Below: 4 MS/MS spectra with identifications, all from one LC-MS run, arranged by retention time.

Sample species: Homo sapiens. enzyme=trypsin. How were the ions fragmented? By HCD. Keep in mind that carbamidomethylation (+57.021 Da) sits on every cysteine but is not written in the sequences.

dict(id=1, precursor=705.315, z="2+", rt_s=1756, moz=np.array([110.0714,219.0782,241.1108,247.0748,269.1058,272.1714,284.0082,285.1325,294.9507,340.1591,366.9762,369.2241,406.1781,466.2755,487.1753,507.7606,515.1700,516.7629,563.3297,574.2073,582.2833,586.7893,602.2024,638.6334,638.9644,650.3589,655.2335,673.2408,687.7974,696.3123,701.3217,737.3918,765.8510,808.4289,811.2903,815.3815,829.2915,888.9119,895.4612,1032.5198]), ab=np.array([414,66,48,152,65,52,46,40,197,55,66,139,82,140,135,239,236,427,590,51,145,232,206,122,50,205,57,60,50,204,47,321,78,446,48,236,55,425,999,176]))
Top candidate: DMMHSASSPPPPR
How sure: 0.99
Other contenders: nothing close
PTMs: none; Matched intensity: 76%
Annotation: 110.0714 -> imm. H, 219.0782 -> a2, 241.1108 -> internal-MH-CO, 247.0748 -> b2, 269.1058 -> internal-MH, 272.1714 -> y2, 369.2241 -> y3, 466.2755 -> y4, 487.1753 -> a4, 507.7606 -> y10-H2O++, 515.1700 -> b4, 516.7629 -> y10++, 563.3297 -> y5, 574.2073 -> a5, 582.2833 -> y11++, 602.2024 -> b5, 650.3589 -> y6, 655.2335 -> b6-H2O, 673.2408 -> b6, 696.3123 -> p-H2O++, 737.3918 -> y7, 808.4289 -> y8, 829.2915 -> b8-H2O, 895.4612 -> y9, 1032.5198 -> y10

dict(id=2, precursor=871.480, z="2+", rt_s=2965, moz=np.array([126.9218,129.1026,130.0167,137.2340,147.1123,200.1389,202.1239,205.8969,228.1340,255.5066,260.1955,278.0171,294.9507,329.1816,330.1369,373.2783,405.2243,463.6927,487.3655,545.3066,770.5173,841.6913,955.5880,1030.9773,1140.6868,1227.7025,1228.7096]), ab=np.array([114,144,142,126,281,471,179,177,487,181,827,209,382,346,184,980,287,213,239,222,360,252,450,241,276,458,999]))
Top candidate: NLTGQSGQNAGNLIILK isolated at M+1
How sure: 0.90
Other contenders: nothing close
PTMs: none; Matched intensity: 66%
Annotation: 129.1026 -> y1-H2O, 147.1123 -> y1, 200.1389 -> a2, 228.1340 -> b2, 260.1955 -> y2, 329.1816 -> b3, 373.2783 -> y3, 770.5173 -> y7, 955.5880 -> y9, 1140.6868 -> y11, 1227.7025 -> y12, 1228.7096 -> y12 isotope

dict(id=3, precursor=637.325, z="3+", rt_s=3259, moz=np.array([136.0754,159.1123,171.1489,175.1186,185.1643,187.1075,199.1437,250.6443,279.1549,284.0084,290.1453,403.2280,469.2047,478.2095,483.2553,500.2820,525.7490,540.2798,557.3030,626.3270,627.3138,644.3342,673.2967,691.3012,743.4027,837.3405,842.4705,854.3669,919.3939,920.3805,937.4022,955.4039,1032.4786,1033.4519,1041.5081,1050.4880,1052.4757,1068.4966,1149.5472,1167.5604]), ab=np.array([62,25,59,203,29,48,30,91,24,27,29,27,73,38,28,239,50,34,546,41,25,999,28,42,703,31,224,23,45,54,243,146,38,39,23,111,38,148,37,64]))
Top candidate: LN(deam)GFGNSYTLVVSGPLDR
How sure: 0.90
Other contenders: LNGFGN(deam)SYTLVVSGPLDR, probability 0.05
The doubt is over which residue is modified.
PTMs: deamidation on N2; Matched intensity: 90%
Annotation for the leading candidate: 136.0754 -> imm. Y, 159.1123 -> internal-VS-CO, 171.1489 -> internal-VV-CO, 175.1186 -> y1, 187.1075 -> internal-VS, 199.1437 -> internal-VV, 250.6443 -> y4++, 279.1549 -> y5++, 290.1453 -> y2, 403.2280 -> y3, 483.2553 -> y4-NH3, 500.2820 -> y4, 540.2798 -> y5-NH3, 557.3030 -> y5, 626.3270 -> y6-H2O, 627.3138 -> y6-NH3, 644.3342 -> y6, 673.2967 -> b7-H2O, 691.3012 -> b7, 743.4027 -> y7, 837.3405 -> b8-NH3, 842.4705 -> y8, 854.3669 -> b8, 937.4022 -> b9-H2O, 955.4039 -> b9, 1050.4880 -> b10-H2O, 1068.4966 -> b10, 1149.5472 -> b11-H2O, 1167.5604 -> b11

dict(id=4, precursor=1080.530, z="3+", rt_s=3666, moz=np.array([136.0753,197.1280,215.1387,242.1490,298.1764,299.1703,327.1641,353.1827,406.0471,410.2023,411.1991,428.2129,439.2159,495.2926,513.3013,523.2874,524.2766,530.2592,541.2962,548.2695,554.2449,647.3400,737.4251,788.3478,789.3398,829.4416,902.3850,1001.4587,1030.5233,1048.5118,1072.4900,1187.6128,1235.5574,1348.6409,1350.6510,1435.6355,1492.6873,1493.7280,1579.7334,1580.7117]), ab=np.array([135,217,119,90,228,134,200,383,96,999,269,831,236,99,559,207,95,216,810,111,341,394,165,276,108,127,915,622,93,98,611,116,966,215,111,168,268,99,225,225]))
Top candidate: EIQGLPVTSYVSINSASGSLYAVNSFDYEK isolated at M+1
How sure: 0.90
Other contenders: nothing close
PTMs: none; Matched intensity: 84%
Annotation: 136.0753 -> imm. Y, 197.1280 -> internal-PV, 215.1387 -> a2, 242.1490 -> internal-IQ, 298.1764 -> internal-PVT, 299.1703 -> internal-IQG, 353.1827 -> b3-H2O, 410.2023 -> b4-H2O, 428.2129 -> b4, 439.2159 -> y3, 513.3013 -> a5, 523.2874 -> b5-H2O, 524.2766 -> b5-NH3, 541.2962 -> b5, 548.2695 -> internal-PVTSY, 554.2449 -> y4, 647.3400 -> internal-PVTSYV, 737.4251 -> b7, 788.3478 -> y6, 902.3850 -> y7, 1001.4587 -> y8, 1072.4900 -> y9, 1187.6128 -> b11, 1235.5574 -> y10, 1348.6409 -> y11, 1492.6873 -> y13, 1579.7334 -> y14